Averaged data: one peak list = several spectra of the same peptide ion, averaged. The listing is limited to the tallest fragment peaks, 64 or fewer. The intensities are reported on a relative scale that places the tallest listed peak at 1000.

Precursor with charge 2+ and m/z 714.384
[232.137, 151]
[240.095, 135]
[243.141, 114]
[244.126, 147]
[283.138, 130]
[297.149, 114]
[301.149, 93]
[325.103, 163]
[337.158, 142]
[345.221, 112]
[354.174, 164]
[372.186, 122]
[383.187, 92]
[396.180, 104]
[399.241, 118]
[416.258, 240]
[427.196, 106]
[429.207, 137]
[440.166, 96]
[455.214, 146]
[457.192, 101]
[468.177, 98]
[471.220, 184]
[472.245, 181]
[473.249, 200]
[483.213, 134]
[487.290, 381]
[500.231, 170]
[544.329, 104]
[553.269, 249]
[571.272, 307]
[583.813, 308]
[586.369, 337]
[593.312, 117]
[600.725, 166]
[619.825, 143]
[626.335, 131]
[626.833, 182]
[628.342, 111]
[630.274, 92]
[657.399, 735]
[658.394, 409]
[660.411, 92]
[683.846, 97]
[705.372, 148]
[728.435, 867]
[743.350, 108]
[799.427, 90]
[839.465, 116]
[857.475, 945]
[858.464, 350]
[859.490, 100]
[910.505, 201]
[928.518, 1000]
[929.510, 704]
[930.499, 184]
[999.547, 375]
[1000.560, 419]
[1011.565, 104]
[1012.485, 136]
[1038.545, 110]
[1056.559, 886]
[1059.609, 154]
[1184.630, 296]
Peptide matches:
1. ATAQGAAEAAVAAIGR | 99%
Modifications: none; Bond coverage: 13 of 15; Order not shown by the fragments: A1-T2, G15-R16
Identified fragments: y10 928.518, y9 857.475, y12 1056.559, y8 728.435, y7 657.399, y10+i 929.510, y11+i 1000.560, y7+i 658.394, y5 487.290, y11 999.547, y9+i 858.464, y6 586.369, y13-H2O²⁺ 583.813, b7 571.272, y13 1184.630, b7-H2O 553.269, y4 416.258, y10-H2O 910.505, y10+2i 930.499, a6 472.245, b6 500.231, b4-H2O 354.174, y2 232.137, prec-H2O²⁺ 705.372, b3 244.126, y14-NH3²⁺ 619.825, b5 429.207, b12 1012.485, b6-NH3 483.213, internal TAQ-H2O 283.138, b4 372.186, y4-NH3 399.241, y9-H2O 839.465, y3 345.221, y14²⁺ 628.342, y12-H2O 1038.545, internal TAQ 301.149

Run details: The specimen is from Zea mays. Fragmentation by CID.